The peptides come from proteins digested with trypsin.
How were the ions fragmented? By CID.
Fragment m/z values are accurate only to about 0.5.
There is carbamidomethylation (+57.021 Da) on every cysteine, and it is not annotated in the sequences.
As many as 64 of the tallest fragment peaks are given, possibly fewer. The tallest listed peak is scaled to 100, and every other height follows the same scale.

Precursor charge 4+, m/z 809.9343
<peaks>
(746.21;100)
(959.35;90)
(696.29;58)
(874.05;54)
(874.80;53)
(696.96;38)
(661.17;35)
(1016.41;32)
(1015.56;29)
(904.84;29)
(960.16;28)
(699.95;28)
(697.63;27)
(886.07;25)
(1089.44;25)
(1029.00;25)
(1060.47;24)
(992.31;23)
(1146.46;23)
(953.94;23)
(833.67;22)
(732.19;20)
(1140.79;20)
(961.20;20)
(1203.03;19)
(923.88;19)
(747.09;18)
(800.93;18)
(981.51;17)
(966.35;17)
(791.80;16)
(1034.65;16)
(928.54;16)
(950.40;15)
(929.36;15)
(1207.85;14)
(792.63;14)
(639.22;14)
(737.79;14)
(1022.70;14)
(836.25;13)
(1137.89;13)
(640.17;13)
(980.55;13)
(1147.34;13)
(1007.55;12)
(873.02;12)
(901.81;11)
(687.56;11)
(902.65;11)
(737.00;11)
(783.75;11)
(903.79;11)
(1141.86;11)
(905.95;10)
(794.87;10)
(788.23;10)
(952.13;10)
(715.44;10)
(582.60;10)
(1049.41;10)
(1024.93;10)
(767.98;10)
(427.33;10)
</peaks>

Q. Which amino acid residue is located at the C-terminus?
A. K = lysine.

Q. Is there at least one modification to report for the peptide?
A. Yes. Mods: a heavy SILAC label on R1, a heavy SILAC label on K22 and a heavy SILAC label on K28.

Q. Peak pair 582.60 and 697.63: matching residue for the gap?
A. The distance between the peaks is 115.03, which fits the residue mass of aspartate (D), 115.03.

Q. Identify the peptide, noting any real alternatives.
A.
1) R[+10.0083]PDLTFATLDHNVPTIDIFNIK[+8.0142]DEIANK[+8.0142] (prob. 99%)

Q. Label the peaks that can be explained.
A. 582.60 y5, 661.17 y11(2+), 696.29 b12(2+), 697.63 y6, 746.21 b13(2+), 794.87 b14(2+), 833.67 y7, 874.05 y15(2+), 901.81 b16(2+), 923.88 y16(2+), 959.35 b17(2+), 1049.41 y18(2+), 1089.44 b19(2+), 1140.79 b10, 1141.86 b10 iso1, 1146.46 b20(2+), 1203.03 b21(2+), 1207.85 y10

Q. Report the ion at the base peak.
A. m/z 746.21 is due to b13(2+), that is, the first 13 residues (RPDLTFATLDHNV), charge 2+.